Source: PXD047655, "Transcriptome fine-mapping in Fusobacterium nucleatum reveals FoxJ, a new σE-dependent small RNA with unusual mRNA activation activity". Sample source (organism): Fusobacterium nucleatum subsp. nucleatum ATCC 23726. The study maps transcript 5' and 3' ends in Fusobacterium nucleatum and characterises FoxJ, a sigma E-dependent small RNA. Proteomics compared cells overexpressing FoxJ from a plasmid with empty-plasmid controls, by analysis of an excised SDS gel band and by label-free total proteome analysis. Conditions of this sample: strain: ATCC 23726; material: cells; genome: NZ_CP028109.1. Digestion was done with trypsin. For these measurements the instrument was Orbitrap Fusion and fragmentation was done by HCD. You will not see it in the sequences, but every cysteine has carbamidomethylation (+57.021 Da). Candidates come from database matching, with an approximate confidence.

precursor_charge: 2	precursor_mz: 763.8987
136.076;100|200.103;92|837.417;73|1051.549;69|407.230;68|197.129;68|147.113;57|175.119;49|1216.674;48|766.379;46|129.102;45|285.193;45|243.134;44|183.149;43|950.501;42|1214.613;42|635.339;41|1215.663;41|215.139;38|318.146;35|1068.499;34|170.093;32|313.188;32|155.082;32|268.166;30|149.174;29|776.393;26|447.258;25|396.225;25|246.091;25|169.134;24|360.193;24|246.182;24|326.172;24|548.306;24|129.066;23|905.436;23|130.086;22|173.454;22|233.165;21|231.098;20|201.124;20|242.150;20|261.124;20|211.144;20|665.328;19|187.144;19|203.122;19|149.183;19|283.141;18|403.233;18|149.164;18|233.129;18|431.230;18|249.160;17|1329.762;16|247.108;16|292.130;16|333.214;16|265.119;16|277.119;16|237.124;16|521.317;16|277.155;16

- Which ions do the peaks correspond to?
  136.076: immonium Y
200.103: b3
837.417: y8
1051.549: y10
147.113: y1
766.379: y7
129.102: y1-H2O
285.193: a4
950.501: y9
1214.613: y11
635.339: y6
313.188: b4
447.258: y4
246.182: y2
548.306: y5
129.066: b2
130.086: y1-NH3
242.150: int GAL
333.214: y3

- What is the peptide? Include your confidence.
  AGALYTIAMSTNSVK (high)

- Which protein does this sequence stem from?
  Uncharacterized protein (HMPREF0397_1326, D5RDP1), residues 495 to 509.

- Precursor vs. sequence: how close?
  Calc. m/z 763.8978, error +1.2 ppm.